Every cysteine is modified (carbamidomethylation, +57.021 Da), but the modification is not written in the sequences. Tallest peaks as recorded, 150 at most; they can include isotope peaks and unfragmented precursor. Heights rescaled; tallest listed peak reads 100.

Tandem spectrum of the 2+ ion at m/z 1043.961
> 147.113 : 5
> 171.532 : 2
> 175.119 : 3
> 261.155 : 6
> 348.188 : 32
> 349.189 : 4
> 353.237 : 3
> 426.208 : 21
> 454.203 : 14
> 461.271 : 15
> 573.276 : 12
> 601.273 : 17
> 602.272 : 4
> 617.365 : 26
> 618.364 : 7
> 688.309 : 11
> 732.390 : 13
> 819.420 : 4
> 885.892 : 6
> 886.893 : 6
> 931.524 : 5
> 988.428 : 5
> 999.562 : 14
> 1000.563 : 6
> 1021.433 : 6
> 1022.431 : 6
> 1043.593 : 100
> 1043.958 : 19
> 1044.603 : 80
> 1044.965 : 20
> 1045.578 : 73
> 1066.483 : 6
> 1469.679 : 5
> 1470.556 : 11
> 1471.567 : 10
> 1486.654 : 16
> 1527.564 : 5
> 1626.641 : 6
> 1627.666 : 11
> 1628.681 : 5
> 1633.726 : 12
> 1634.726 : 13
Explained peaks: 147.113 -> y1+ +K; 261.155 -> y2+ +N; 348.188 -> y3+ +S; 461.271 -> y4+ +I; 617.365 -> y6+ +GV; 732.390 -> y7+ +N(+0.98); 819.420 -> y8+ +S; 1066.483 -> y10+ +SC; 1486.654 -> y14+; 1633.726 -> y15+ +F; 885.892 -> y16++ +H; 454.203 -> b5+; 601.273 -> b6+ +F; 688.309 -> b7+ +S; 1021.433 -> b10+ +GFE; 1470.556 -> b14+; 1527.564 -> b15+ +G; 1626.641 -> b16+ +V; 426.208 -> a5+; 573.276 -> a6+; 1043.958 -> precursor++; 349.189 -> y3+ M+1; 602.272 -> b6+ M+1; 618.364 -> y6+ M+1; 1022.431 -> b10+ M+1; 1471.567 -> b14+ M+1; 1634.726 -> y15+ M+1
Suggested sequence: GSTAHFSGFESCSN(+0.98)GVISNK (confidence 99%)
Modified residues: deamidation on N14; Formula: C87H131N25O33S; Calculated mass: 2085.9062 Da; Cleavages seen: 13 of 19; From protein: Ran-binding protein 9 (RANBP9, Q96S59); Location: 502-521; Taxon: Homo sapiens; Order not fixed by the main ion series: G1-A4, G8-E10, S11-C12

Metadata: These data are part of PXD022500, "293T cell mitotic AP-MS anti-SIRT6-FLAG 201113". The sample was prepared from Homo sapiens. Recorded for this sample: strain: HEK293T; material: cells; treatment: paclitaxel (mitotic arrest); time: mitosis; medium: DMEM with 10% fetal bovine serum; extract: anti-FLAG immunoprecipitation, in-gel digest. The protein sample was treated with trypsin for digestion. Spectra were acquired by HCD fragmentation; the instrument was Q Exactive HF.